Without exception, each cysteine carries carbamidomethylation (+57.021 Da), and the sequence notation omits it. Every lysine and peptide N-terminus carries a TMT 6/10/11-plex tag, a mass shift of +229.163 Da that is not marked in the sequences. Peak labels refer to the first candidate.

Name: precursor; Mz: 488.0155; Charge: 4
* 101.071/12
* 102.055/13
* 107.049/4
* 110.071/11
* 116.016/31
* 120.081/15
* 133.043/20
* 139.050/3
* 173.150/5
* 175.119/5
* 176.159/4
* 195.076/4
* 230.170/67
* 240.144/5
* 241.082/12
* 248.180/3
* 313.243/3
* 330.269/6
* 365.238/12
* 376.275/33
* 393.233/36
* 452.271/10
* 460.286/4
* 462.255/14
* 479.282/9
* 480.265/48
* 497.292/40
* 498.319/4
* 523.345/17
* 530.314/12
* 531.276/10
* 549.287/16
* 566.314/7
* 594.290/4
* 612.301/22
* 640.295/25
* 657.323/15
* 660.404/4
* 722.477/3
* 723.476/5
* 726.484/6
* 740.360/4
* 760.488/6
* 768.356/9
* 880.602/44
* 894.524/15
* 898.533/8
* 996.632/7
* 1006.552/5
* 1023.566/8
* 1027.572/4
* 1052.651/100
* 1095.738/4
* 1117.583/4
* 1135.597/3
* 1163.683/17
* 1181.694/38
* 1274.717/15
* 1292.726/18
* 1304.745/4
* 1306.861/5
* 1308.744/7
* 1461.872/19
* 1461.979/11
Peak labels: y1 +K at 376.275; y2 +F at 523.345; y3 +K at 880.602; y4(2+) +D at 498.319; y5 +G at 1052.651; y6 +E at 1181.694; b1 +Y at 393.233; b2 +S at 480.265; b3 +C at 640.295; b4 +Q at 768.356; y6-H2O at 1163.683; y7-NH3 at 1292.726; b2-H2O at 462.255; a1 at 365.238; a2 at 452.271; a3 at 612.301; a4 at 740.360; internal GDK at 530.314; Q immonium at 101.071; E immonium at 102.055; F immonium at 120.081; C(cam) immonium at 133.043; intact tag at 230.170
ID: YSCQEGDKFK
Assignment confidence: very high
Elemental formula: C78[13C]12H140N17[15N]3O25S; Monoisotopic mass: 1948.0333 Da; Error: -0.2 ppm; Matched intensity: 63%; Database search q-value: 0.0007; Protein match: Protein S100-A2 (S100A2, P29034); Position in protein: 20-29; Species: Homo sapiens; Order taken from the database: none

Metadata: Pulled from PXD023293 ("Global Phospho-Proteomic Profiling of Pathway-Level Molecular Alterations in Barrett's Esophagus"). Taxonomy: Homo sapiens. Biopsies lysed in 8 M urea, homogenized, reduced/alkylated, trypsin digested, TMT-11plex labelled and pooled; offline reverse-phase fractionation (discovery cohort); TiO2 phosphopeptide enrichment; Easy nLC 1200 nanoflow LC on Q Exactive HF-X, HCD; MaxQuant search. Recorded for this sample: material: esophageal biopsy; multiplexed: Barrett's esophagus, paired adjacent normal and non-Barrett's control biopsies. Digested with trypsin. The experiment used Q Exactive HF-X as its mass spectrometer. Charge deconvolution was applied to those fragments whose charge was readable.